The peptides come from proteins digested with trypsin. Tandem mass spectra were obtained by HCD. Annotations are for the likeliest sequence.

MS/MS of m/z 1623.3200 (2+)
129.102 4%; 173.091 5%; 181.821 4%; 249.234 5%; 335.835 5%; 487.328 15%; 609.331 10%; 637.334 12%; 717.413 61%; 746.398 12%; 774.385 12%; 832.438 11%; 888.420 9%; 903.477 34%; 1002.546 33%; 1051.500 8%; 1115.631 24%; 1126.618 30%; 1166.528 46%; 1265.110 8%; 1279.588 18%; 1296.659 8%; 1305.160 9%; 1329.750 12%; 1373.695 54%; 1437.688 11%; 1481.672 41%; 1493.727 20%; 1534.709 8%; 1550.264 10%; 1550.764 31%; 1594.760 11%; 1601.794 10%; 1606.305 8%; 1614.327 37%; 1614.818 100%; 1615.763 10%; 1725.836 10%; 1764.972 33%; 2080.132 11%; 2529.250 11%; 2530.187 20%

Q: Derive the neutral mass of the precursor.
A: That works out to 3244.625 Da: (m/z − 1.00728) × 2.

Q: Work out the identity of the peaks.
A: 487.33 (y4) | 717.41 (y6 +TE) | 832.44 (y7 +D) | 903.48 (y8 +A) | 1002.55 (y9 +V) | 1115.63 (y10 +I) | 1329.75 (y12 +TL) | 1764.97 (y16) | 2080.13 (y19 +ISD) | 1305.16 (y23++) | 1373.70 (y24++ +H) | 173.09 (b2 +TA) | 637.33 (b6) | 774.39 (b7 +H) | 888.42 (b8 +N) | 1051.50 (b9 +Y) | 1166.53 (b10 +D) | 1279.59 (b11 +I) | 1481.67 (b13 +SD) | 1594.76 (b14 +L) | 2529.25 (b23) | 1265.11 (b23++) | 1493.73 (b27++) | 1550.26 (b28++ +L) | 129.10 (y1-H2O) | 1296.66 (y23-NH3++) | 609.33 (a6) | 746.40 (a7) | 1614.33 (p-H2O++) | 1614.82 (p-NH3++) | 1550.76 (b28++ iso1)

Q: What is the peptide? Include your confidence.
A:
1. TAVIDHHNYDISDLGQHTLIVADTENLLK [near certain, 99%]

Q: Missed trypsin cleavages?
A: Zero.

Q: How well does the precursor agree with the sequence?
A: By calculation the m/z is 1623.3255, which means an error of -3.4 ppm.

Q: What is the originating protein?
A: Dolichyl-diphosphooligosaccharide--protein glycosyltransferase 48 kDa subunit (DDOST, P39656), residues 154 to 182.